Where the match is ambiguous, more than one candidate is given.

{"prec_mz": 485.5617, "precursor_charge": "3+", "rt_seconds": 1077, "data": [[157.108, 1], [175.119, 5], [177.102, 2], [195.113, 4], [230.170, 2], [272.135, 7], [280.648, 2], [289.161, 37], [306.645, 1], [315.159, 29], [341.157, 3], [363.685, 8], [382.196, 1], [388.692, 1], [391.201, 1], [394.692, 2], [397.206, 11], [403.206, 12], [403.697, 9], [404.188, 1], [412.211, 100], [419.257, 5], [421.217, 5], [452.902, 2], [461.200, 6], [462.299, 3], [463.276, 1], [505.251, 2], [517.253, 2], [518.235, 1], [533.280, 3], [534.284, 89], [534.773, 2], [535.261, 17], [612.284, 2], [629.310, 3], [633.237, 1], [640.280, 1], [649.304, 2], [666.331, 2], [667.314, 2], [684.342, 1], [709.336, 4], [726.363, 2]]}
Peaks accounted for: 175.119 y1 +R; 289.161 y2 +N; 404.188 y3 +D; 280.648 y4++ +R; 461.200 y7++ +PPS[Phospho]; 419.257 b1 +[TMTpro]-N; 534.284 b2 +D; 157.108 y1-H2O; 272.135 y2-NH3; 629.310 y5-H3PO4; 315.159 y5-H3PO4++; 726.363 y6-H3PO4; 363.685 y6-H3PO4++; 412.211 y7-H3PO4++; 517.253 b2-NH3; 534.773 b7-H3PO4++; 452.902 prec-H3PO4+++; 195.113 internal PP; 633.237 internal PPS[Phospho]RD
Proposed peptides:
#1 [TMTpro]-NDPPS[Phospho]RDNR 99%
PTMs: a TMTpro tag on the N-terminus and phosphorylation on S5
Elemental formula: C49[13C]7H93N18[15N]2O23P
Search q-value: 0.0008
Organism: Homo sapiens
Neutral mass: 1453.663 Da

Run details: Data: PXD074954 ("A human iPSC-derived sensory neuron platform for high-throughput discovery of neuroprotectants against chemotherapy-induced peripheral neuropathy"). The sample analysed here came from Homo sapiens. Sample conditions: run type: fraction series; extract: Fe-NTA phosphopeptide enrichment; fraction: 17. Digested with trypsin. The mass spectrometer used was Orbitrap Ascend, with HCD as the fragmentation method.